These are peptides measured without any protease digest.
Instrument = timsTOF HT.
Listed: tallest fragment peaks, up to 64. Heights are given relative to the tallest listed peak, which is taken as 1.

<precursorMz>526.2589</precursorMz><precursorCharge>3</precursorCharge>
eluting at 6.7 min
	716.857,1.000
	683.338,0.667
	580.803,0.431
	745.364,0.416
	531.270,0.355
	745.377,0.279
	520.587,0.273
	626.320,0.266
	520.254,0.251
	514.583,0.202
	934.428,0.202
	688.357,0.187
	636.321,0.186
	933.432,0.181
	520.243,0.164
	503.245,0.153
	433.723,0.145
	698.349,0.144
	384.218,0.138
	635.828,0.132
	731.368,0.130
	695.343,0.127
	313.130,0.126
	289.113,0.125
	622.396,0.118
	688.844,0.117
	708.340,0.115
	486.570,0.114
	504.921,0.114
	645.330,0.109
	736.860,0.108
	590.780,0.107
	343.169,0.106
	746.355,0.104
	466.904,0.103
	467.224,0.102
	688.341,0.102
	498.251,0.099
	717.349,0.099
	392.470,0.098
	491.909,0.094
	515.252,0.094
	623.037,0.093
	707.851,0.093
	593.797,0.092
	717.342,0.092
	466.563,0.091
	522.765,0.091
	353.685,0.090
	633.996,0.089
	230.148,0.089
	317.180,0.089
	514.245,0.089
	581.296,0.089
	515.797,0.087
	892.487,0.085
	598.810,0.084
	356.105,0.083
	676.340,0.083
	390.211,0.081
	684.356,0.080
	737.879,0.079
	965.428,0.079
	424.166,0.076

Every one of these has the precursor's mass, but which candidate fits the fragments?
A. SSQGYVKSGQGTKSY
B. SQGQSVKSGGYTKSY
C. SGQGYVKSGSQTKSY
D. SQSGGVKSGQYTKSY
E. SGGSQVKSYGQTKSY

Answer: E
Ion matches (b and y): 5 for A, 4 for B, 6 for C, 9 for D and 14 for E.

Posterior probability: 99%
Ion assignments:
* 230.148 = int. TK
* 289.113 = b4
* 317.180 = int. TKS
* 467.224 = y8 2+
* 498.251 = y4
* 520.254 = prec-H2O 3+
* 520.587 = prec-NH3 3+
* 531.270 = y9 2+
* 580.803 = y10 2+
* 590.780 = b12 2+
* 626.320 = y5
* 635.828 = y11-H2O 2+
* 636.321 = y11-NH3 2+
* 683.338 = y6
* 688.341 = y12 2+
* 688.844 = y12 2+ 13C
* 698.349 = b14 2+
* 707.851 = y13-H2O 2+
* 708.340 = y13-NH3 2+
* 716.857 = y13 2+
* 731.368 = b8
* 736.860 = y14-NH3 2+
* 745.364 = y14 2+
* 933.432 = y8
* 934.428 = b10-NH3